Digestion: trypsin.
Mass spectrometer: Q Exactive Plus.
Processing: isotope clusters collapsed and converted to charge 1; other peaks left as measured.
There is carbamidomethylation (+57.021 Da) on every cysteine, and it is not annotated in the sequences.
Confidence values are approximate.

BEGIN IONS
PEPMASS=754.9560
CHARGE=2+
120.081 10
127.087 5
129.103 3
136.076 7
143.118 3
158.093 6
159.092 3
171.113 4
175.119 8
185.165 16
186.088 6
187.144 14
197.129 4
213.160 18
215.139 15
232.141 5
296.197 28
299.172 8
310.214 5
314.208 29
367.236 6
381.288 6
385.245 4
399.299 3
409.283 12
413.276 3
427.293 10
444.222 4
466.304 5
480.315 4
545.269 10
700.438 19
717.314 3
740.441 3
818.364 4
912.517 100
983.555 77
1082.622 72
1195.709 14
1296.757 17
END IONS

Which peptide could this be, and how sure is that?
  VLTIVAPDVALLER [near certain, 99%]

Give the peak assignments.
y1 (175.119), y6 (700.438), y8 (912.517), y9 (983.555), y10 (1082.622), y11 (1195.709), y12 (1296.757), b2 (213.160), b3 (314.208), b4 (427.293), y1-NH3 (158.093), b3-H2O (296.197), b4-H2O (409.283), a2 (185.165), a4 (399.299), int VA-CO (143.118), int VA (171.113), int LT-CO (187.144), int LT-H2O (197.129), int LT (215.139), int TIVA (385.245)

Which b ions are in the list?
b2, b3 and b4.

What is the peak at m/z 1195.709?
What appears at m/z 1195.709 is y11, namely the last 11 residues (IVAPDVALLER), charge 1+.

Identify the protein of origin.
DNA mismatch repair protein MutL (mutL, A0A7H8U9X8), residues 437 to 450.